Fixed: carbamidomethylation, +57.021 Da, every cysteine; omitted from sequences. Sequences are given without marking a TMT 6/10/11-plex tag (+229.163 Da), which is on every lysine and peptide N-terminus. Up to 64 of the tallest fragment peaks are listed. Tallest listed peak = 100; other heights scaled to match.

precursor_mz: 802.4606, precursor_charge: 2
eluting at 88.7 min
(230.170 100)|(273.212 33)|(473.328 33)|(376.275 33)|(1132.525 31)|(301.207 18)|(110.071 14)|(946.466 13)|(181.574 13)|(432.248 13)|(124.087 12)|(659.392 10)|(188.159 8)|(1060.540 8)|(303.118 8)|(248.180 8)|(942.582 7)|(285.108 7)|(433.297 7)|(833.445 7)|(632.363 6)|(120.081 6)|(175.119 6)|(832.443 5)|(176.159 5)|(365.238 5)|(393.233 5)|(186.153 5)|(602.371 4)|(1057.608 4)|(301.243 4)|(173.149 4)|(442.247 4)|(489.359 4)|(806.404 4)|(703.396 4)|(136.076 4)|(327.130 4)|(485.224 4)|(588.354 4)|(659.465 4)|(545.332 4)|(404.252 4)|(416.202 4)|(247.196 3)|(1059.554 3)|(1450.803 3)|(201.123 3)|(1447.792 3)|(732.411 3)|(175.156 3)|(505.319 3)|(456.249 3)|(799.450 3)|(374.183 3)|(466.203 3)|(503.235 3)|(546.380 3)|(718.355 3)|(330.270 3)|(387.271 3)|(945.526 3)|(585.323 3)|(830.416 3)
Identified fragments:
230.170	intact tag
273.212	a1
301.207	b1
376.275	y1
404.252	a2
432.248	b2
505.319	y2
545.332	b3
602.371	y3
632.363	b4
659.392	y4
703.396	b5
832.443	b6
945.526	b7
Best match: AMLSAELGPEK (firm, 99%)
Elemental formula: C65[13C]8H124N14[15N]2O21S
Monoisotopic mass: 1602.9057 Da
Error: +0.6 ppm
Share of listed intensity explained: 44%
Bond coverage: 10 of 10
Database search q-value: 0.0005
Source protein: Ras and Rab interactor 1 (Rin1, Q921Q7)
Taxon: Mus musculus
Order taken from the database: none

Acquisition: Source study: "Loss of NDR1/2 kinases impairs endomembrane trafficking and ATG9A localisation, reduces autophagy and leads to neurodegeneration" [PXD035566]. This one is from Mus musculus. The sample: strain: C57BL/6J background; material: hippocampus; time: postnatal day 20; extract: total proteome (phospho-enrichment flow-through), high-pH reversed-phase fraction; tmt mix: 5 control and 5 Ndr1/2 double knockout hippocampi; fraction: high-pH fraction 4. Proteolytic enzyme: trypsin. Setup: Orbitrap Eclipse, HCD.